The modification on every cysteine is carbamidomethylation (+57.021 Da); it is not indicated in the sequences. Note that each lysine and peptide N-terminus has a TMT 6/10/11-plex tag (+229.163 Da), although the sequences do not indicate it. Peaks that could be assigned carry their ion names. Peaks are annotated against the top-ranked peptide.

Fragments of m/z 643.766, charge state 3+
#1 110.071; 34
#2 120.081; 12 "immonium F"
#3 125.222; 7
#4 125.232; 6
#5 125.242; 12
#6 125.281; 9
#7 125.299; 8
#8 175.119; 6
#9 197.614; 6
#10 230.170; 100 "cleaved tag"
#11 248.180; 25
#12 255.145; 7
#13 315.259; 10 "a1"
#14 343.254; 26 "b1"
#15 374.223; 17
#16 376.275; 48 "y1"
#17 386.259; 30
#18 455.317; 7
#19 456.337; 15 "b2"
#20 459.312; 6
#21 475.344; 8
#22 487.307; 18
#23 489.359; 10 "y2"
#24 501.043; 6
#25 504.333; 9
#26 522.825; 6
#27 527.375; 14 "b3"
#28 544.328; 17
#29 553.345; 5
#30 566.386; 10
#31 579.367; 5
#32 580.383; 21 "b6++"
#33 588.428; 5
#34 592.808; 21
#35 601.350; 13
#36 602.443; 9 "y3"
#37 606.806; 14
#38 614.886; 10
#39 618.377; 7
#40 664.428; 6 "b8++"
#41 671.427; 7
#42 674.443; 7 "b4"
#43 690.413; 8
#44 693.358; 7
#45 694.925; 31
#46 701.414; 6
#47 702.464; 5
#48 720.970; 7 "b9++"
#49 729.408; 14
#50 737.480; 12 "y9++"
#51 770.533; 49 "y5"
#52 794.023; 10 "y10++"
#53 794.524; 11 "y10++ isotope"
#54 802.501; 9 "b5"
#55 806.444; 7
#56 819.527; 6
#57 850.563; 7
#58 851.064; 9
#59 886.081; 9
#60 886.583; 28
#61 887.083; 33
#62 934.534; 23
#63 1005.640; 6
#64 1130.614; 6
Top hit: LLAFQKPALIK [confident, 99%]
Backbone bonds with an ion: 9 of 10; Protein match: ATP-dependent 6-phosphofructokinase (pfkla, A0A8C5AIX3); Residues: 387-397; Observed mass: 1928.276 Da; Stretches of unproven order: P7-A8

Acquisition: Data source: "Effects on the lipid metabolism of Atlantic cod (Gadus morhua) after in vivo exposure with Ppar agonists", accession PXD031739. Source species: Gadus morhua. Recorded for this sample: material: liver. The proteins had been digested by trypsin. Instrument: Q Exactive (fragmentation by HCD).